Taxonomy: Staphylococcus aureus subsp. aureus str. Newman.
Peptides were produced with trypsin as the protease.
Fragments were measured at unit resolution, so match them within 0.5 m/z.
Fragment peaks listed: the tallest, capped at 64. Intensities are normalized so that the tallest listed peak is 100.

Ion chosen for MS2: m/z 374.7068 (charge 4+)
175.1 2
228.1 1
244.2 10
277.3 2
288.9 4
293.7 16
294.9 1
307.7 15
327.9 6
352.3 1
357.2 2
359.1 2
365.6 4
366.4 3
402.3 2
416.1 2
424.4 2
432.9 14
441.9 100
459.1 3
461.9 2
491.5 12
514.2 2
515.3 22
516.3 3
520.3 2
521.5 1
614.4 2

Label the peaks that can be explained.
| m/z | ion |
|---|---|
| 277.3 | y4(2+) |
| 441.9 | y7(2+) +EAE |
| 491.5 | y8(2+) +V |
| 327.9 | y8(3+) |
| 365.6 | y9(3+) +I |
| 515.3 | b4 |
| 614.4 | b5 +V |
| 307.7 | b5(2+) |
| 432.9 | y7-18(2+) |
| 516.3 | b4 iso1 |

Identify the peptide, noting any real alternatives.
IQC[Carbamidomethyl]IVEAEHLKR
Est. probability: 99%

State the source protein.
Guanylate kinase (gmk, P65219), residues 180 to 191.